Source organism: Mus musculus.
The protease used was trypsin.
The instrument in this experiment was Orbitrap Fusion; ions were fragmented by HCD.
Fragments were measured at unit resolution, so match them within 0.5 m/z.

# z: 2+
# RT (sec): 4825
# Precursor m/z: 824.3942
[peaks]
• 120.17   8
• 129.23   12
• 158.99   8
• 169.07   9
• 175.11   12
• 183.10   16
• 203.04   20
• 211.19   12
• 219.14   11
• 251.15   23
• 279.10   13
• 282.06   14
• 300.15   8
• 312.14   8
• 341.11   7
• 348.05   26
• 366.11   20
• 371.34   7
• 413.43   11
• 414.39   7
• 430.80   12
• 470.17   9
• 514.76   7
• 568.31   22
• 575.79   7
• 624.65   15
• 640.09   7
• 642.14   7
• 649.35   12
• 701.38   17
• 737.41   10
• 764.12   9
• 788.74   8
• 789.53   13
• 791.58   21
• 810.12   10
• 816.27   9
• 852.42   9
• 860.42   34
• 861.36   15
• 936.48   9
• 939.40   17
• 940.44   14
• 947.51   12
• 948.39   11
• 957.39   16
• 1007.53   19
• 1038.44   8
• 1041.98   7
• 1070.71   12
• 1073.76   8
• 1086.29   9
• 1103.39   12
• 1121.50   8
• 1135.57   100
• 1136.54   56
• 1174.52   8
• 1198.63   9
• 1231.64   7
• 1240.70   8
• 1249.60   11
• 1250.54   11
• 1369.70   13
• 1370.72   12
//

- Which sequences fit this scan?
  FMSFPVSDISQAYR (0.99)

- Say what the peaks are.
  [(175.11, "y1"), (251.15, "a2"), (279.10, "b2"), (348.05, "b3-H2O"), (366.11, "b3"), (470.17, "y8 2+"), (568.31, "y10 2+"), (642.14, "y11 2+"), (737.41, "y6"), (852.42, "y7"), (939.40, "y8"), (1038.44, "y9"), (1135.57, "y10"), (1136.54, "y10 isotope"), (1369.70, "y12"), (1370.72, "y12 isotope")]

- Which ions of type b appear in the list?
  b2 and b3.

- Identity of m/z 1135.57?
  You are looking at y10 at m/z 1135.57, which corresponds to the last 10 residues (PVSDISQAYR), charge 1+.